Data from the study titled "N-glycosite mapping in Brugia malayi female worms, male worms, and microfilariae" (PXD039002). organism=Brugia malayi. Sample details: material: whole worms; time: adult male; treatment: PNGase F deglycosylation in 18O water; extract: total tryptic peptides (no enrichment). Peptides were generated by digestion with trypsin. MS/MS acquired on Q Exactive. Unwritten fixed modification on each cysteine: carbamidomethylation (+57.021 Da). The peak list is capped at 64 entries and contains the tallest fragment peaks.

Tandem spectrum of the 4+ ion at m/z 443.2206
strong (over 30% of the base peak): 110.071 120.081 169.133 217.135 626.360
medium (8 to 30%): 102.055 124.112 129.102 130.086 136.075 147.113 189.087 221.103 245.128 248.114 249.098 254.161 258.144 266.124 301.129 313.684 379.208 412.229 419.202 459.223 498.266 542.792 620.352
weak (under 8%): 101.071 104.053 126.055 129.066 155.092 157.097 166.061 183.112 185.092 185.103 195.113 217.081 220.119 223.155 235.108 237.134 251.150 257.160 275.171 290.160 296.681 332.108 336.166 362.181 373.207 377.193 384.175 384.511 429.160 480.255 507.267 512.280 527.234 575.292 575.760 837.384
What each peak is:
m/z 101.071: immonium Q
m/z 102.055: immonium E
m/z 110.071: immonium H
m/z 120.081: immonium F
m/z 129.102: y1-H2O
m/z 130.086: y1-NH3
m/z 136.075: immonium Y
m/z 147.113: y1
m/z 257.160: y2-H2O
m/z 258.144: y2-NH3
m/z 275.171: y2
m/z 332.108: int. SEN[Deamidated]
m/z 362.181: b3-NH3
m/z 379.208: b3
m/z 384.175: y9+++
m/z 384.511: y9+++ isotope
m/z 412.229: y3
m/z 419.202: y6++
m/z 429.160: int. PSEN[Deamidated]
m/z 527.234: y8++
m/z 575.292: y4
m/z 575.760: y9++
m/z 620.352: b6
m/z 837.384: y6
Shortlist:
- LQHLGAPSEN[Deamidated]FYHQK: 0.95
Modifications: deamidation on N10 | Formula: C80H116N22O24 | Monoisotopic mass: 1768.8533 Da | Share of listed intensity explained: 44% | Backbone bonds with an ion: 8 of 14 | Protein's organism: Brugia malayi | Neutral mass: 1768.853 Da | Order not shown by the fragments: L1-H3, L4-A6, S8-E9, N10-F11